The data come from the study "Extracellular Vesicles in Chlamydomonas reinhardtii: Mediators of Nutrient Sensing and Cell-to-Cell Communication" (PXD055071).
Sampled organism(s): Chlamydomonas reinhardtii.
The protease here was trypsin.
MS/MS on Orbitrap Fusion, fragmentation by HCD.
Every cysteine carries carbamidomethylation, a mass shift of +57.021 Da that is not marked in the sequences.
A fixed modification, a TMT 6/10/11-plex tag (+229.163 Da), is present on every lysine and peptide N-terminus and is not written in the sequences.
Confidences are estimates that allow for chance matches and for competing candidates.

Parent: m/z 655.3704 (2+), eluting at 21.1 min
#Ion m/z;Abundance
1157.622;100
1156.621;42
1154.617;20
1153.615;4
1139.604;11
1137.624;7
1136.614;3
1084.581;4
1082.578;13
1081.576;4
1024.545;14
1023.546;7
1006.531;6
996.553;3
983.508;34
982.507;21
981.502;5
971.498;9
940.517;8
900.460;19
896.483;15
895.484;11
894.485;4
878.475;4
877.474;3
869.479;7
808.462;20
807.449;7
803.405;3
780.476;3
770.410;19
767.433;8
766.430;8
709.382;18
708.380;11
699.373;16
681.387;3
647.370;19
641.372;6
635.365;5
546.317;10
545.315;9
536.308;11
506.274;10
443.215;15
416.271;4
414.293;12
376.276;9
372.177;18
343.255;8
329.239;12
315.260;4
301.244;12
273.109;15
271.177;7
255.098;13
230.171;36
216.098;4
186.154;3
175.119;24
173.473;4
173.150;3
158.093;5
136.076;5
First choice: VSEYVSQLR
Probability correct: 90%
Modifications: only the fixed ones; Precursor error: +1.7 ppm; Bond coverage: 7 of 8; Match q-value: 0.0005; Source protein: Ferritin (Fer1, Q8LRU1); Residues whose order the peaks leave open: Q7-L8
Peaks accounted for: imm Y (136.076) | y1-17 (158.093) | y1 (175.119) | whole tag (230.171) | y2-17 (271.177) | a1 (301.244) | b1 (329.239) | b2 (416.271) | b3 (545.315) | b4 (708.380) | b5 (807.449) | b6 (894.485) | y8 (981.502)